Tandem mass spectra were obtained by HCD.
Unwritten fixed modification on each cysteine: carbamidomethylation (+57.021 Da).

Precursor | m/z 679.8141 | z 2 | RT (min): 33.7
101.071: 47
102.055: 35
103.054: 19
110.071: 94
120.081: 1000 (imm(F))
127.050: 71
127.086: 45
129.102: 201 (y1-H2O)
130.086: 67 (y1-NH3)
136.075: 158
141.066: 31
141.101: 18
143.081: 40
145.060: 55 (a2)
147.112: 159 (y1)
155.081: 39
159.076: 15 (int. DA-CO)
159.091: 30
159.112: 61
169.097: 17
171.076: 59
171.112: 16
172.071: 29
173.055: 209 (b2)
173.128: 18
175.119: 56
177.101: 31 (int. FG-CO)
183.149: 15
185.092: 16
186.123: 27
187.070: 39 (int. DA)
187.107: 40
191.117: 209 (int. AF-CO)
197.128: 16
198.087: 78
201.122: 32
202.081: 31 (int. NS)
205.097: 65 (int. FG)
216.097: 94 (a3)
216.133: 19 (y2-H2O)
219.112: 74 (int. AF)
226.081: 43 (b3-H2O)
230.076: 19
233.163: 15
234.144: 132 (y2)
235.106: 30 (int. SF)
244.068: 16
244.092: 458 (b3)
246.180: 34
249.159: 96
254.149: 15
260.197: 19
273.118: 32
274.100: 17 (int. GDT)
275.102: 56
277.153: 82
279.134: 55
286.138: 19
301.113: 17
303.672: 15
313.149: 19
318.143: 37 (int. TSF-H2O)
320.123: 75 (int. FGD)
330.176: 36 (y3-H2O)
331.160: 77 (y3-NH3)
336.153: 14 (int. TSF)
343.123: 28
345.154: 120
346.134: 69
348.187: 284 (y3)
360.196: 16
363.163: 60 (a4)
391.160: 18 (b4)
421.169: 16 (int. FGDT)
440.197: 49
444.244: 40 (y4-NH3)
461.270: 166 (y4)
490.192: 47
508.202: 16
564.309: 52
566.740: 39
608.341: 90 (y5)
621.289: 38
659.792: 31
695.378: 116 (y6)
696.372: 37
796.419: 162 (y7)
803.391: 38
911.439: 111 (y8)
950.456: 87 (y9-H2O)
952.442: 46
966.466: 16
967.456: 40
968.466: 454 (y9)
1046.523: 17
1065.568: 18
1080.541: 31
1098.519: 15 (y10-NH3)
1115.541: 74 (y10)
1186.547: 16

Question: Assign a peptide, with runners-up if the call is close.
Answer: GDAFGDTSFLNSK (almost certain, 99%)

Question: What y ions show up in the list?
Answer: y1, y2, y3, y4, y5, y6, y7, y8, y9 and y10.

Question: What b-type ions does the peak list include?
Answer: b2, b3 and b4.

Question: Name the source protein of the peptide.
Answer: Cdc42 effector protein 4 (CDC42EP4, Q9H3Q1), residues 44 to 56.